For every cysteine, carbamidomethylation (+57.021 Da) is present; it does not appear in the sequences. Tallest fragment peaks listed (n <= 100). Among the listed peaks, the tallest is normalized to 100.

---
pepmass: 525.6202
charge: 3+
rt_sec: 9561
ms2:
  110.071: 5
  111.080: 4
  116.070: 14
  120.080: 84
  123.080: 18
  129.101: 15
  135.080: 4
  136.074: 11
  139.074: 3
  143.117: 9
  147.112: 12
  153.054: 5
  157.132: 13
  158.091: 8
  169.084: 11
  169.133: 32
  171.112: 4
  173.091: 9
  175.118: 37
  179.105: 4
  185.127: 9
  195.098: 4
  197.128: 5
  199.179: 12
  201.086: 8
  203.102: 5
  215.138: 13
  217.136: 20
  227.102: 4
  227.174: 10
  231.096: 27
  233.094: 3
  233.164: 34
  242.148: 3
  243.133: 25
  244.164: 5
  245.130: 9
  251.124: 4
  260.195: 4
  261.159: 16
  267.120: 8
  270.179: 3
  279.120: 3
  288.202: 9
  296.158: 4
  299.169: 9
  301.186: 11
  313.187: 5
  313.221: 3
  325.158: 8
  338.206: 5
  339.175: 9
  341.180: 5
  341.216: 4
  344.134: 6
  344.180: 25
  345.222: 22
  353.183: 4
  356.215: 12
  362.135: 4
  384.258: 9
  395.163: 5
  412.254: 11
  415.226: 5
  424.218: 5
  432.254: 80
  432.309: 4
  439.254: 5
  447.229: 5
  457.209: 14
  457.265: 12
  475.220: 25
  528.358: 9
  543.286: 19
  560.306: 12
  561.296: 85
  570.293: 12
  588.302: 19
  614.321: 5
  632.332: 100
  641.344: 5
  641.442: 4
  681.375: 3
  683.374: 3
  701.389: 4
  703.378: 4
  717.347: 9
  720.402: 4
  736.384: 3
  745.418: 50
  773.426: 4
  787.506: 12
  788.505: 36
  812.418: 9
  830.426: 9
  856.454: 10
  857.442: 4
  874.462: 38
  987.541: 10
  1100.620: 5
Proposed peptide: LMTEIIELAESGIR [0.99]
Mods: none; Formula: C68H119N17O23S; Calculated mass: 1573.8385 Da; Matched intensity: 61%; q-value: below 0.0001; Species: Mus musculus; Neutral mass: 1573.839 Da
Peak labels:
632.332 y6
561.296 y5
432.254 y4
745.418 y7
874.462 y8
175.118 y1
231.096 int(TE)
344.180 int(TEI)
475.220 b4
243.133 int(EI)
345.222 y3
217.136 a2
543.286 y5-H2O
588.302 b5
457.209 b4-H2O
215.138 int(EI-CO)
157.132 int(LA-CO)
570.293 b5-H2O
457.265 int(TEII)
199.179 int(II-CO)
560.306 a5
356.215 int(EII)
227.174 int(II)
856.454 y8-H2O
987.541 y9
245.130 b2
143.117 int(GI-CO)
812.418 b7-H2O
830.426 b7
288.202 y2
185.127 int(LA)
173.091 int(AE-CO)
201.086 int(AE)
158.091 y1-NH3
338.206 int(EII-H2O)
1100.620 y10
415.226 y4-NH3
614.321 y6-H2O
203.102 int(TE-CO)
362.135 int(MTE)
171.112 int(GI)
701.389 b6
683.374 b6-H2O
233.094 int(MT)

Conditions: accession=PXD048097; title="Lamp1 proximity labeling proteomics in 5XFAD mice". The material is from Mus musculus. Proteins were proteolysed with trypsin. Instrument: Q Exactive; fragmentation: HCD.